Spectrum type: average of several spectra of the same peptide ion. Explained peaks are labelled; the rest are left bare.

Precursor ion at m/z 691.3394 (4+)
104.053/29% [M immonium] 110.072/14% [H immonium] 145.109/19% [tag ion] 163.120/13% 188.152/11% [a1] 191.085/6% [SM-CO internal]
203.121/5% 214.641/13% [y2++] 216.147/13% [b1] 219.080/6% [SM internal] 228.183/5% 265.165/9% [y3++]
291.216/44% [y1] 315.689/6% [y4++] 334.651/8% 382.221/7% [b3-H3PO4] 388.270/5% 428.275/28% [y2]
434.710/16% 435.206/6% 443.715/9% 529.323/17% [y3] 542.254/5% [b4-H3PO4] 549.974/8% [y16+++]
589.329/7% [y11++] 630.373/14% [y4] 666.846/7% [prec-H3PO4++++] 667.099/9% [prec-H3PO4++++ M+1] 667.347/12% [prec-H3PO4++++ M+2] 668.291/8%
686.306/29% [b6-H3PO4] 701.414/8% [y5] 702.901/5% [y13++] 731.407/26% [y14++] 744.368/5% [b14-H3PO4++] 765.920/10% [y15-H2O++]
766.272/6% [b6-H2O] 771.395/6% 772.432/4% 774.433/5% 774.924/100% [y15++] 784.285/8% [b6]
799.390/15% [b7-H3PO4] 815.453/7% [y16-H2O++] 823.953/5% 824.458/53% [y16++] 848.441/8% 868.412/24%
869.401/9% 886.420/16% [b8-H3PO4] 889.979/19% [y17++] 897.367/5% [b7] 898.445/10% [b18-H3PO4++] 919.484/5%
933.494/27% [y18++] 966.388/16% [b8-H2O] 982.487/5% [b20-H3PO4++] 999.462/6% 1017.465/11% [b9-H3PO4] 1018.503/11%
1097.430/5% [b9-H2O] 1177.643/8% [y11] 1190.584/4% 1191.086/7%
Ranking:
* (+144.10)-APS(+79.97)C(+57.02)SGLSMVSGARPGPGPAATTHK(+144.10) (0.95)
* (+144.10)-APSC(+57.02)S(+79.97)GLSMVSGARPGPGPAATTHK(+144.10) (0.05)
Modified residues: an iTRAQ 4-plex tag on the N-terminus, phosphorylation on S3, carbamidomethylation on C4 and an iTRAQ 4-plex tag on K25
Chemical formula: C107[13C]6H189N34[15N]2O38PS2
Theoretical neutral mass: 2761.3285 Da
Cleavages seen: 14 of 24
Source protein: Spastin (Spast, Q9QYY8)
Protein positions: 264-288

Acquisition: The sample was obtained from Mus musculus. Tandem mass spectra were obtained by HCD.